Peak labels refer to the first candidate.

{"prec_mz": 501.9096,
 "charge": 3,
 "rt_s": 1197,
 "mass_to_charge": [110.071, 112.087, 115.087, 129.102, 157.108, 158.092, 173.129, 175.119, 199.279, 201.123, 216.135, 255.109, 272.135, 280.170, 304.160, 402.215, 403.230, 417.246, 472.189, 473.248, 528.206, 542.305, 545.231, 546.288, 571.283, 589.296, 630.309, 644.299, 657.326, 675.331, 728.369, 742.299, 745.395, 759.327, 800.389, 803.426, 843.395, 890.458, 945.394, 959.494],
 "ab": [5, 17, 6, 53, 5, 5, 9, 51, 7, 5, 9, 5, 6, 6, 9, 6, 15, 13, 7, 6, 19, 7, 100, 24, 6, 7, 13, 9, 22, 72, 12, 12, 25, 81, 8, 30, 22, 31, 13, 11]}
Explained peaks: 545.231 = b5; 759.327 = b7; 175.119 = y1; 745.395 = y6; 657.326 = y5-NH3; 843.395 = y7-NH3; 528.206 = b5-NH3; 112.087 = R-NH3 immonium; 403.230 = y3; 945.394 = b9; 742.299 = b7-NH3; 728.369 = y6-NH3; 959.494 = y8; 644.299 = b6; 304.160 = y2; 542.305 = y4-NH3; 280.170 = y4^2+; 272.135 = b2; 158.092 = y1-NH3; 255.109 = b2-NH3; 157.108 = y1-H2O
Match: RDGTDVDADRVER
Match confidence: very strong
Mods: none
Chemical formula: C58H98N22O25
Source protein: Caspase-3 (C4Q500)
Order taken from the database: R1-D2, G3-D5, A8-D9
Probable co-eluting peptide: LSKEEIER (2+), giving 201.123 = b2; 417.246 = y3; 546.288 = y4; 675.331 = y5; 803.426 = y6; 890.458 = y7

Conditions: Sample organism: Schistosoma mansoni. The peptides result from digestion with trypsin.